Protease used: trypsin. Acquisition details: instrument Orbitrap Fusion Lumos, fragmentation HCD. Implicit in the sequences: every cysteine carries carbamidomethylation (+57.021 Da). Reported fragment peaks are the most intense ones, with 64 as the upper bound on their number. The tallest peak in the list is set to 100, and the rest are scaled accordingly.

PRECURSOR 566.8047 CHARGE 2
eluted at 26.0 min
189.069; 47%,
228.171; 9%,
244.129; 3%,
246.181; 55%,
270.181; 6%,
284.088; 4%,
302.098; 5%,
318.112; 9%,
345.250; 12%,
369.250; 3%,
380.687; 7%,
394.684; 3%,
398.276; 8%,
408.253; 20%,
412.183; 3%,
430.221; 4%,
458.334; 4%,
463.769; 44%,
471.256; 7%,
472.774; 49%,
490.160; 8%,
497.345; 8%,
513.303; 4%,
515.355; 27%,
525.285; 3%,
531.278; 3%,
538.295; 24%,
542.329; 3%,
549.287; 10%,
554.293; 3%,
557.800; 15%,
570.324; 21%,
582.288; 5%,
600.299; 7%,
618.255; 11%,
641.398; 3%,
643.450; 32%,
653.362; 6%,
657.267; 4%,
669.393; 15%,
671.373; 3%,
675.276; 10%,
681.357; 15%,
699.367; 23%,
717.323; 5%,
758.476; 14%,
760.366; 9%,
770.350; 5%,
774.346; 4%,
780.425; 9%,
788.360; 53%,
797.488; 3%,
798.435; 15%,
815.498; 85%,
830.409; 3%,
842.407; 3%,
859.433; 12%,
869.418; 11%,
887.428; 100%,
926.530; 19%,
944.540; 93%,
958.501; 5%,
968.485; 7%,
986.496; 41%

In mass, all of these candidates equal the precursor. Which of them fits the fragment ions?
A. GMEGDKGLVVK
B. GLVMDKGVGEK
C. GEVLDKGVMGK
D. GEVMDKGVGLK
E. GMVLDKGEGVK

A, GMEGDKGLVVK. b and y ions with a match: 20 for A, 3 for B, 4 for C, 3 for D and 8 for E.

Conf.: secure
Ions assigned: [(189.069, "b_2"), (228.171, "y_2-H2O"), (244.129, "internal DK"), (246.181, "y_2"), (270.181, "internal GLV"), (284.088, "internal EGD-H2O"), (302.098, "internal EGD"), (318.112, "b_3"), (345.250, "y_3"), (369.250, "internal GLVV"), (394.684, "b_8²⁺"), (398.276, "internal KGLV"), (408.253, "y_8²⁺"), (458.334, "y_4"), (463.769, "y_9-H2O²⁺"), (472.774, "y_9²⁺"), (490.160, "b_5"), (515.355, "y_5"), (538.295, "y_10²⁺"), (557.800, "parent-H2O²⁺"), (618.255, "b_6"), (643.450, "y_6"), (657.267, "b_7-H2O"), (675.276, "b_7"), (758.476, "y_7"), (760.366, "a_8"), (770.350, "b_8-H2O"), (788.360, "b_8"), (797.488, "y_8-H2O"), (815.498, "y_8"), (859.433, "a_9"), (869.418, "b_9-H2O"), (887.428, "b_9"), (926.530, "y_9-H2O"), (944.540, "y_9"), (958.501, "a_10"), (968.485, "b_10-H2O"), (986.496, "b_10")]